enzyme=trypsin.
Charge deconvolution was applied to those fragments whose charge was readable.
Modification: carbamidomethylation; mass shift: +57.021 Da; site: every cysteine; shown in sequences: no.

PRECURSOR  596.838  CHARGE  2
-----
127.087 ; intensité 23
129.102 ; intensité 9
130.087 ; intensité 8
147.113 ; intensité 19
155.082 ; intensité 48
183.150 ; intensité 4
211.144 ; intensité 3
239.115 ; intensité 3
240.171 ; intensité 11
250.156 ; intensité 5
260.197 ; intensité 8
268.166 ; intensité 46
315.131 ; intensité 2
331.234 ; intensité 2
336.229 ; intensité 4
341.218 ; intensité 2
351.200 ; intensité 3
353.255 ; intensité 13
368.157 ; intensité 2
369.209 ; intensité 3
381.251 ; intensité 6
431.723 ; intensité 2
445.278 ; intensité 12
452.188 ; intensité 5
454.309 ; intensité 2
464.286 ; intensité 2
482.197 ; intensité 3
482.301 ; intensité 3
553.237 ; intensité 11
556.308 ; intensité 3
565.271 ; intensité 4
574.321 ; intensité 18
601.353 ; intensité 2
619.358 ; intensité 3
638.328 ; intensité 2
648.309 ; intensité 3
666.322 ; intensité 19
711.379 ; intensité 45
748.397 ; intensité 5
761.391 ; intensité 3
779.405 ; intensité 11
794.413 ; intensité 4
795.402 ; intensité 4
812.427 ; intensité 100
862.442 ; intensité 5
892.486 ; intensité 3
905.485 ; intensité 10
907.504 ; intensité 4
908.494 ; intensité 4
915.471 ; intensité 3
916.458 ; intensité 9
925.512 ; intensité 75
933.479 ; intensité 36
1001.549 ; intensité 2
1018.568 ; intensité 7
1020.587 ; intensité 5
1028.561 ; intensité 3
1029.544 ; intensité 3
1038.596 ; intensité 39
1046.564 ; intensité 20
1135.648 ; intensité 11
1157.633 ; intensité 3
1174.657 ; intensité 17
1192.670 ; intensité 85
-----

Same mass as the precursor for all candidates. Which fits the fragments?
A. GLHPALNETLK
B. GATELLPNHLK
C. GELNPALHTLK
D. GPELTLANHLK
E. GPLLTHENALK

Answer: E, GPLLTHENALK. b and y ions matched to peaks: 5 for A, 5 for B, 5 for C, 7 for D and 20 for E.

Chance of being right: 0.99
Annotation: y7 (812.43) | prec (1192.67) | y8 (925.51) | b2 (155.08) | b3 (268.17) | y6 (711.38) | y9 (1038.60) | b9 (933.48) | a2 (127.09) | b10 (1046.56) | y1 (147.11) | y5 (574.32) | a4 (353.26) | y4 (445.28) | y10 (1135.65) | a3 (240.17) | a9 (905.49) | b9-NH3 (916.46) | y1-H2O (129.10) | y1-NH3 (130.09) | y2 (260.20) | a10 (1018.57) | b4 (381.25) | b3-H2O (250.16) | b7 (748.40) | y9-H2O (1020.59) | b8 (862.44) | internal HENA (452.19) | y8-NH3 (908.49) | y7-H2O (794.41) | internal PL-CO (183.15) | y7-NH3 (795.40) | y8-H2O (907.50) | b6 (619.36) | b9-H2O (915.47) | b10-NH3 (1029.54) | internal PL (211.14) | internal TH (239.12) | y5-H2O (556.31) | b5 (482.30) | internal THEN (482.20) | b10-H2O (1028.56) | y3 (331.23) | internal THE (368.16) | b5-H2O (464.29) | b8²⁺ (431.72) | internal ENA (315.13)